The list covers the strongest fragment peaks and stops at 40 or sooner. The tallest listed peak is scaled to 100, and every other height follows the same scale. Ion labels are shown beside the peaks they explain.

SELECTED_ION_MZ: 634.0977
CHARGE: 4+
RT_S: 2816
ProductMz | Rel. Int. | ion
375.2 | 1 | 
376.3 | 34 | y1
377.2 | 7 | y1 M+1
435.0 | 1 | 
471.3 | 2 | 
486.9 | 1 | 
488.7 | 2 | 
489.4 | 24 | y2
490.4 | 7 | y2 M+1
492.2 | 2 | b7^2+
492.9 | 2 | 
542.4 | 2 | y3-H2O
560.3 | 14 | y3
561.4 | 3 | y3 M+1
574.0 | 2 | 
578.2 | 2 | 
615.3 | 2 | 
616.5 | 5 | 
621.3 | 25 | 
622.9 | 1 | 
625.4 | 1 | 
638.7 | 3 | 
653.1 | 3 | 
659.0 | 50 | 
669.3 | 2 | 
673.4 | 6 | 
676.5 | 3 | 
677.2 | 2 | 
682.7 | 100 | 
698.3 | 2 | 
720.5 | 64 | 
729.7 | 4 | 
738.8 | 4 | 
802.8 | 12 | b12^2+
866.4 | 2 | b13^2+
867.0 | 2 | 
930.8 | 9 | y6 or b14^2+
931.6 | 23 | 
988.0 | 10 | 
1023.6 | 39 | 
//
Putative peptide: (+229.16)-HSFGPLDYESLQQELALK(+229.16)
Assignment confidence: 0.99
Runners-up: -
Modifications: a TMT 6/10/11-plex tag on the N-terminus and a TMT 6/10/11-plex tag on K18 | Elemental formula: C110[13C]8H183N25[15N]2O34 | Monoisotopic mass: 2532.3630 Da | Error: -0.5 ppm | Intensity explained: 24% | Backbone bonds with an ion: 6 of 17 | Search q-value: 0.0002 | Protein match: Isoform 3 of Glutaminase kidney isoform, mitochondrial (GLS, O94925-3) | Protein's organism: Homo sapiens

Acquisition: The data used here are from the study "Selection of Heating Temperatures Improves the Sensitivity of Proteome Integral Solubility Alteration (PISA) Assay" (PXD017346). The origin of the sample is Homo sapiens. Recorded for this sample: material: cell line lysate. Proteolysis was carried out with trypsin. Fragment spectra were generated by CID and measured on Orbitrap Fusion. Fragment m/z values are accurate only to about 0.5.